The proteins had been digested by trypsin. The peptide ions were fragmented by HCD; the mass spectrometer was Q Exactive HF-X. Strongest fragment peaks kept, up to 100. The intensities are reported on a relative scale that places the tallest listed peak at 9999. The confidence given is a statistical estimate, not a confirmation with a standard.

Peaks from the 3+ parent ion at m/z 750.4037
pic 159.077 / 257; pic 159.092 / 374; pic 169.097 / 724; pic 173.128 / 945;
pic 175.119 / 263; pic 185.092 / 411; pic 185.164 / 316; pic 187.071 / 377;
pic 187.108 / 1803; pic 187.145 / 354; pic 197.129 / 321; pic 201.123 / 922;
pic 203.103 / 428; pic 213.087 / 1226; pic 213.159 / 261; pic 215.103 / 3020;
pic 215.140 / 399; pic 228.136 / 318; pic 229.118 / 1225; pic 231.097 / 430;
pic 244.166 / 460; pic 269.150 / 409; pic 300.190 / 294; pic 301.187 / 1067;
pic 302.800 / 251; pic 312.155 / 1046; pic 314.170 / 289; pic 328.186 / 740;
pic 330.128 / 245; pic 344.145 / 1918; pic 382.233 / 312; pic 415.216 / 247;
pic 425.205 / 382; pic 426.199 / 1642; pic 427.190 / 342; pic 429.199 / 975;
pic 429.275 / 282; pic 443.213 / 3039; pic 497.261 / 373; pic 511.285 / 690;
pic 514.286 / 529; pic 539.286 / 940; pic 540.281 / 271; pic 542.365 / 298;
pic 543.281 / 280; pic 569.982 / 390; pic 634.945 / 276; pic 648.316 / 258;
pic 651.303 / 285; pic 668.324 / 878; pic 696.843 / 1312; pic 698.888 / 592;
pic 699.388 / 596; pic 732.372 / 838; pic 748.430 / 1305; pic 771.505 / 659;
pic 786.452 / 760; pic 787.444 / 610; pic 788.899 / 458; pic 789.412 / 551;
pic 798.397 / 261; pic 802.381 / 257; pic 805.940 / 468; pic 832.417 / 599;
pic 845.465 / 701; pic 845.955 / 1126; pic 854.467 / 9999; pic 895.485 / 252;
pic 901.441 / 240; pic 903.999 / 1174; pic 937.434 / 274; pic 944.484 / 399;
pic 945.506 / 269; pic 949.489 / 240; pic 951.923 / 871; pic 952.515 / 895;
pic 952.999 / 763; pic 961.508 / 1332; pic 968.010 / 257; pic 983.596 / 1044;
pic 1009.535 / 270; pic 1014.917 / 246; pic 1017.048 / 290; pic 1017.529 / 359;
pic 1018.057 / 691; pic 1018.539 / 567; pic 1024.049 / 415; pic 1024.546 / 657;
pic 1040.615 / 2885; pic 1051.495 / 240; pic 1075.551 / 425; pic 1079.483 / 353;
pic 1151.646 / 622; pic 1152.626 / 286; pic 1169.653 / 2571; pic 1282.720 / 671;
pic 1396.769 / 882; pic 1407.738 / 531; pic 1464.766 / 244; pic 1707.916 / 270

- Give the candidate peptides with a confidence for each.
  1) VDIDVPDVNIEGPDTKLKGPK	0.99

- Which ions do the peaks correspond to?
  int. EG-CO (159.077), int. PD-CO (185.092), int. EG (187.071), a(2) (187.108), int. VP (197.129), int. DI-CO (201.123), int. PD (213.087), b(2) (215.103), int. NI (228.136), int. DI (229.118), y(2) (244.166), a(3) (300.190), y(3) (301.187), int. DVP (312.155), b(3) (328.186), int. DID (344.145), a(4) (415.216), b(4)-H2O (425.205), int. PDVN (426.199), y(4) (429.275), b(4) (443.213), y(5) (542.365), int. PDVNIE (668.324), y(13)(2+) (698.888), y(13)(2+) M+1 (699.388), y(14)(2+) (748.430), y(7) (771.505), y(15)(2+) (805.940), y(16)-H2O(2+) (845.465), y(16)-NH3(2+) (845.955), y(16)(2+) (854.467), y(17)-NH3(2+) (895.485), y(17)(2+) (903.999), y(18)-H2O(2+) (952.515), y(18)-NH3(2+) (952.999), y(18)(2+) (961.508), y(9) (983.596), y(19)-NH3(2+) (1009.535), y(19)(2+) (1018.057), y(10) (1040.615), y(20)(2+) (1075.551), y(11)-H2O (1151.646), y(11)-NH3 (1152.626), y(11) (1169.653), y(12) (1282.720), y(13) (1396.769), y(16) (1707.916)